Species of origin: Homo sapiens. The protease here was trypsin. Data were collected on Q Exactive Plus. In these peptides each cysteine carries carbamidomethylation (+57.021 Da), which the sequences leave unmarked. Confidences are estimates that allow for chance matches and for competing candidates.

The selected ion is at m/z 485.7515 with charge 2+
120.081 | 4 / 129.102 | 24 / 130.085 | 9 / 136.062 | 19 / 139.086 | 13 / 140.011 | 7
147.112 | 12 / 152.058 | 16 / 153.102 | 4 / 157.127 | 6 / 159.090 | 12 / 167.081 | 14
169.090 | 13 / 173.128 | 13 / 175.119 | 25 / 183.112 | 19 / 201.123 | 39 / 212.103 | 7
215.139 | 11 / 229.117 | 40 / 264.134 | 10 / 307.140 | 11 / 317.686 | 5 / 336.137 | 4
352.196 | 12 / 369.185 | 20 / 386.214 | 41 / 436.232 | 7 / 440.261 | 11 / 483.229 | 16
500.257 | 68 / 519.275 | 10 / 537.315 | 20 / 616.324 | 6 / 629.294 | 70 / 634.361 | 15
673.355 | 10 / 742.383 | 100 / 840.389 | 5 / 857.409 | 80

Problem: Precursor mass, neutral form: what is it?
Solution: Multiplying (m/z − 1.00728) by 2 gives a neutral mass of 969.488 Da.

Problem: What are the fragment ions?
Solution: 175.12: y1; 201.12: a2; 212.10: internal NP; 229.12: b2; 369.19: y3-NH3; 386.21: y3; 483.23: y4-NH3; 500.26: y4; 629.29: y5; 742.38: y6; 840.39: y7-NH3; 857.41: y7

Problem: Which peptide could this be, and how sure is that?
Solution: IDIENPNR - 0.99

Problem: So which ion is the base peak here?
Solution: Assignment for m/z 742.383: y6, i.e. the last 6 residues (IENPNR), charge 1+.

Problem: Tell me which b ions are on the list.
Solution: b2.

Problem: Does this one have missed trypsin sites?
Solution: No missed sites.

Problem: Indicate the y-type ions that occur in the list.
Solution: y1, y3, y4, y5, y6 and y7.